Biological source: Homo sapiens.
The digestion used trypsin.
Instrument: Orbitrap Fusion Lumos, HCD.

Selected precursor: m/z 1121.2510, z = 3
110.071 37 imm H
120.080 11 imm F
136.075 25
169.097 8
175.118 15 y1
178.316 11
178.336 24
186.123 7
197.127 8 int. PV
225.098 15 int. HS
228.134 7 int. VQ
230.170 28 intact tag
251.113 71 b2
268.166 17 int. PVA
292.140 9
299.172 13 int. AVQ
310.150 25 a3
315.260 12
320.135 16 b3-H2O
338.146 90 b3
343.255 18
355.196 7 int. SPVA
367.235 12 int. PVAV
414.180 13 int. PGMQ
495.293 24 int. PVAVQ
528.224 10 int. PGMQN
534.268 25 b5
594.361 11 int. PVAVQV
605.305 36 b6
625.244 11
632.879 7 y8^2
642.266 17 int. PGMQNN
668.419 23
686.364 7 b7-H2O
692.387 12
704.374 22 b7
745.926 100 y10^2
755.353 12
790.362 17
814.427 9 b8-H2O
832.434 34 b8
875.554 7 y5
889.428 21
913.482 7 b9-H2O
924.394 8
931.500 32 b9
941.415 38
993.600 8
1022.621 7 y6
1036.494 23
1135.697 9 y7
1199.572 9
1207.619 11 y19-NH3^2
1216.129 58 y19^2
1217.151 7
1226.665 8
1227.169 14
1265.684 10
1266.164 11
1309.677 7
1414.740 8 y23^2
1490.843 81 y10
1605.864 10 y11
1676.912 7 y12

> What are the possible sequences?
(+42.01)-AHSPVAVQVPGMQNNIADPEELFTK(+229.16)LER 99%

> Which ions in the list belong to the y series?
y1, y5, y6, y7, y8, y10, y11, y12, y19 and y23.

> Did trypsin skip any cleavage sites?
Missed cleavages: 1; C-terminal to K25.

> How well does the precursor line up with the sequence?
Since the calculated m/z is 1121.2519, the error works out to -0.8 ppm.

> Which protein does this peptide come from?
Serine/threonine-protein kinase 26 (STK26, Q9P289), residues 2 to 29.